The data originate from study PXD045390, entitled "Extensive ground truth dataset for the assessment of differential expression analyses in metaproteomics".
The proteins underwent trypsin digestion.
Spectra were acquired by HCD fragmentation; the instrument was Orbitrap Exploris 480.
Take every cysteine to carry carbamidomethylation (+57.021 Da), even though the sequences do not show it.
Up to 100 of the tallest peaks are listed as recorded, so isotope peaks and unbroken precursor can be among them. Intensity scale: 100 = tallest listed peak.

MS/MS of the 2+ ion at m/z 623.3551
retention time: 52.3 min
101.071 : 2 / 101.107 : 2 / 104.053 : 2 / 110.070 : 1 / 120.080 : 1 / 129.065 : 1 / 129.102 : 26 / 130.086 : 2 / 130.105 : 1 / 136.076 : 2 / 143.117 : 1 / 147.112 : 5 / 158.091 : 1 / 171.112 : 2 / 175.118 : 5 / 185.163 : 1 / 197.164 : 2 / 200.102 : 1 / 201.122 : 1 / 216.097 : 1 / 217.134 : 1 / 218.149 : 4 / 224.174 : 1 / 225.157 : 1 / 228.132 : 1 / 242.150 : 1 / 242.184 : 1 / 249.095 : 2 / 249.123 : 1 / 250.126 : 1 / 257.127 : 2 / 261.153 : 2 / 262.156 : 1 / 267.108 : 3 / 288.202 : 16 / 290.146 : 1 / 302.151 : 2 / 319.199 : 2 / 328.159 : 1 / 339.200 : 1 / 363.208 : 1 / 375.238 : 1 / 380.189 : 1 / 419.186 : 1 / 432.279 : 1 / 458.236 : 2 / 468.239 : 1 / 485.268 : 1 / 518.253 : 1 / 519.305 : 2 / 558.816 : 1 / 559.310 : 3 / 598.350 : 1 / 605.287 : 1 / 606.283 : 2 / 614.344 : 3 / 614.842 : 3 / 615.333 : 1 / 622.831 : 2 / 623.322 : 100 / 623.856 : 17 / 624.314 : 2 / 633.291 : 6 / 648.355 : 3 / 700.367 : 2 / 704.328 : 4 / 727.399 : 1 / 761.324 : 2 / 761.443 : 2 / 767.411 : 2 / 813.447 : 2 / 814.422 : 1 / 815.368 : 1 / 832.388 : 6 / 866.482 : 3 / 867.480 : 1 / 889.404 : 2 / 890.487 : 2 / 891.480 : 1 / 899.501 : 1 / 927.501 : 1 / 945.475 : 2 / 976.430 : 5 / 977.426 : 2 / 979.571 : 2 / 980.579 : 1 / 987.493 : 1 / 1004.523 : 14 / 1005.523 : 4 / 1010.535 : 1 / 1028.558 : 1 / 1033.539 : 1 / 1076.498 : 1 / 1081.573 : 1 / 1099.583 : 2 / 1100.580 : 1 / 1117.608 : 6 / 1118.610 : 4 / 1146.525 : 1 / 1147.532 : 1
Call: KINEIESLTAK - very strong
Precursor mass error: -1.6 ppm
Assigned peaks: 129.102: y1-H2O; 1004.523: y9; 1117.608: y10; 147.112: y1; 218.149: y2; 1005.523: y9 iso1; 1118.610: y10 iso1; 614.842: p-NH3 2+; 614.344: p-H2O 2+; 559.310: y10 2+; 648.355: y6; 319.199: y3; 890.487: y8; 101.107: a1; 1099.583: b10; 130.086: y1-NH3; 761.443: y7; 519.305: y5; 927.501: b8; 242.184: b2; 1028.558: b9; 814.422: b7; 987.493: y9-NH3; 201.122: y2-NH3; 225.157: b2-NH3; 1010.535: b9-H2O; 1081.573: b10-H2O; 339.200: b3-NH3; 598.350: b5; 432.279: y4; 468.239: b4-NH3; 485.268: b4; 224.174: b2-H2O; 1100.580: b10 iso1; 727.399: b6; 130.105: y1-H2O iso1
Likely co-fragmented peptide: VAMIQAGSGAADR (2+), giving 171.112: b2; 175.118: y1; 290.146: y2; 302.151: b3; 633.291: y7; 704.328: y8; 832.388: y9; 945.475: y10